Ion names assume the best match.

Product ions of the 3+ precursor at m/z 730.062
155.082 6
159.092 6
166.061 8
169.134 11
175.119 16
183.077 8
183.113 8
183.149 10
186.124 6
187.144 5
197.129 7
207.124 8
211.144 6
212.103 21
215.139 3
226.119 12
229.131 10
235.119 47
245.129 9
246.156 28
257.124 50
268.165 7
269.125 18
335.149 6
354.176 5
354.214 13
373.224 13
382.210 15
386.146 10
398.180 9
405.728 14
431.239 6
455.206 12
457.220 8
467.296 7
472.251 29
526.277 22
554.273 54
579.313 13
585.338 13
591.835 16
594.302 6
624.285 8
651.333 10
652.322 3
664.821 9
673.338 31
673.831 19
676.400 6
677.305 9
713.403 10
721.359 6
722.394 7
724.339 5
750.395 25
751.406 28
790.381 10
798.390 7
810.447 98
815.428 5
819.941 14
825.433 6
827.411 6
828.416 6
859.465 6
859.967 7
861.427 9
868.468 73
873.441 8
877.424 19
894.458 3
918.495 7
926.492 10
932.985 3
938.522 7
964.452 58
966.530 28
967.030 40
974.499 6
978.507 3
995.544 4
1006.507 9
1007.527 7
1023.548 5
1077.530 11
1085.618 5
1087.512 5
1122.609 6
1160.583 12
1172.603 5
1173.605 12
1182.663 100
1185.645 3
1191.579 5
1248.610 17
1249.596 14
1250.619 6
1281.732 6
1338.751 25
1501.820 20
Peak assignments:
175.119,y1
246.156,y2
472.251,y4
585.338,y5
810.447,y7
405.728,y7^2
1085.618,y9
1182.663,y10
591.835,y10^2
1281.732,y11
1338.751,y12
1501.820,y13
751.406,y13^2
819.941,y14^2
868.468,y15^2
966.530,y17^2
257.124,b2
354.176,b3
1006.507,b9
1007.527,b18^2
859.465,y15-H2O^2
229.131,a2
169.134,internal-PV-CO
183.149,internal-IP-CO
197.129,internal-PV
207.124,internal-PH-CO
211.144,internal-IP
226.119,internal-QP
235.119,internal-PH
245.129,internal-PF
354.214,internal-KPQ
373.224,internal-PFK
398.180,internal-PHY
431.239,internal-PVPH
455.206,internal-PHYG
457.220,internal-HYGV
467.296,internal-KPQI
554.273,internal-PHYGV
594.302,internal-PVPHY
859.967,y15-H2O^2 iso1
967.030,y17^2 iso1
What it could be:
- (cam)-AQPVPHYGVPFKPQIPEAR [medium]
Observed mass: 2187.164 Da

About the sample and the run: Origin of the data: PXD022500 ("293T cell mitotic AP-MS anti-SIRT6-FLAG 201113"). The sample comes from Homo sapiens. Experimental condition: strain: HEK293T; material: cells; treatment: paclitaxel (mitotic arrest); time: mitosis; medium: DMEM with 10% fetal bovine serum; extract: anti-FLAG immunoprecipitation, in-gel digest. The protease here was trypsin. The instrument in this experiment was Q Exactive HF; ions were fragmented by HCD.